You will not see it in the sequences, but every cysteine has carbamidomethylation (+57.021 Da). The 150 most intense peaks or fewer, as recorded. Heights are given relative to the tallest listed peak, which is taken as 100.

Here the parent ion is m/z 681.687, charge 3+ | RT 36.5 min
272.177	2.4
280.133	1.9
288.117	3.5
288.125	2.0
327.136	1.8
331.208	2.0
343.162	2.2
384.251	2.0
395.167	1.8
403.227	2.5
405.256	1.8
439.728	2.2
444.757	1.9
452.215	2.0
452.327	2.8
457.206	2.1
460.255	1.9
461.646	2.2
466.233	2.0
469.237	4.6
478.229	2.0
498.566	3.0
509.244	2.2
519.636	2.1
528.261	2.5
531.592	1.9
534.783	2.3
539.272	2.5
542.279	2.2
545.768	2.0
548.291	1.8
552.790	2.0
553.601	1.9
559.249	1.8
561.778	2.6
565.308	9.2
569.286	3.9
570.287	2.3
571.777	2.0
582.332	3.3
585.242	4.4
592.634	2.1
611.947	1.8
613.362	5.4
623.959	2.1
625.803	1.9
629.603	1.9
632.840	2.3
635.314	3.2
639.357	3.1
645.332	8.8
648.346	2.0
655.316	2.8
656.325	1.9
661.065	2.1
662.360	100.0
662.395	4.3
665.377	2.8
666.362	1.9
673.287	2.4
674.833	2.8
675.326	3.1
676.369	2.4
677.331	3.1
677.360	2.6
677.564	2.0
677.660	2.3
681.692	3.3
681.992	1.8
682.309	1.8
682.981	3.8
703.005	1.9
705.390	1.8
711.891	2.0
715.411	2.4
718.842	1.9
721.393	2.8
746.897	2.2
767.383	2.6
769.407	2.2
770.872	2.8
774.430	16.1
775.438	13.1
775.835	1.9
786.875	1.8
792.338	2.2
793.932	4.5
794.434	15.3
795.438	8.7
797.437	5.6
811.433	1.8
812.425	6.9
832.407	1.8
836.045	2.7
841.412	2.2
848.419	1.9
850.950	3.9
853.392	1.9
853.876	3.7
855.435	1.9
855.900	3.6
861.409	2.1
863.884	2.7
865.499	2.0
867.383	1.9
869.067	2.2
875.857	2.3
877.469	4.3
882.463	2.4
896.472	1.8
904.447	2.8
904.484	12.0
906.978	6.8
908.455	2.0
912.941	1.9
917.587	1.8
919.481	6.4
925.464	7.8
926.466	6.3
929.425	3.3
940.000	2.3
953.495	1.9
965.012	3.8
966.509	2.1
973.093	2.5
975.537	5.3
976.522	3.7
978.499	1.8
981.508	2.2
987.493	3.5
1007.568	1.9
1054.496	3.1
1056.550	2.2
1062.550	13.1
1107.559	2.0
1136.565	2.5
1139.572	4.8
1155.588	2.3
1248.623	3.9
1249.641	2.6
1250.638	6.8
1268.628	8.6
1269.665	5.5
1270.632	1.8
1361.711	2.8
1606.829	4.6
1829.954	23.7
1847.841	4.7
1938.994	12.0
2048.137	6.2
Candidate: NVENPKLWSAEIPNLYR
ID confidence: 50%
Could also be: NVENPKLWSAEIPNIYR (50%)
The sequence fits with Ile and with Leu.
Explained peaks under the best match: 565.31 is y4 | 662.36 is y5 | 904.48 is y7 | 975.54 is y8 | 1062.55 is y9 | 1248.62 is y10 | 1361.71 is y11 | 793.93 is y13++ | 850.95 is y14++ | 1829.95 is y15 | 965.01 is y16++ | 343.16 is b3 | 457.21 is b4 | 981.51 is b8 | 534.78 is b9++ | 1139.57 is b10 | 1268.63 is b11 | 548.29 is y4-NH3 | 645.33 is y5-NH3 | 906.98 is y15-NH3++ | 561.78 is b10-NH3++ | 1250.64 is b11-H2O | 625.80 is b11-H2O++ | 681.69 is p+++ | 288.12 is int SAE | 469.24 is int ENPK

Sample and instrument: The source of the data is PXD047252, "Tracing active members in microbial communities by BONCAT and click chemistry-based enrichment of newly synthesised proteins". The study's record names Saccharomyces cerevisiae and Escherichia coli str. K-12 substr. W3110. Sample details: extract: newly synthesised protein eluate (amino acid-blocked streptavidin beads). Proteins were digested with trypsin. Spectrometer: Bruker Daltonics timsTOF series.